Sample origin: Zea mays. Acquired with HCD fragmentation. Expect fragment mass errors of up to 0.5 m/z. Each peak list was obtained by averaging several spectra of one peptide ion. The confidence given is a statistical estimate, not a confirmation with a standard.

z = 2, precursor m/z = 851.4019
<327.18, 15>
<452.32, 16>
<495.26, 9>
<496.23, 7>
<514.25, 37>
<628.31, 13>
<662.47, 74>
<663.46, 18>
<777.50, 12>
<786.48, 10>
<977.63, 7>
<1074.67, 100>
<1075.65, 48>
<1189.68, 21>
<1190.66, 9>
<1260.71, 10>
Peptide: GGPDDADPSLDPLYAAK
Confidence: 0.99
Modifications: none
Elemental formula: C74H112N18O28
Calculated monoisotopic mass: 1700.7893 Da
Matched intensity: 87%
Order not shown by the fragments: G1-D4, S9-L10, P12-L13, Y14-K17
Peak labels: 327.18 [b4]; 452.32 [y4]; 495.26 [b6-H2O]; 628.31 [b7]; 662.47 [y6]; 663.46 [y6 isotope]; 777.50 [y7]; 977.63 [y9]; 1074.67 [y10]; 1075.65 [y10 isotope]; 1189.68 [y11]; 1190.66 [y11 isotope]; 1260.71 [y12]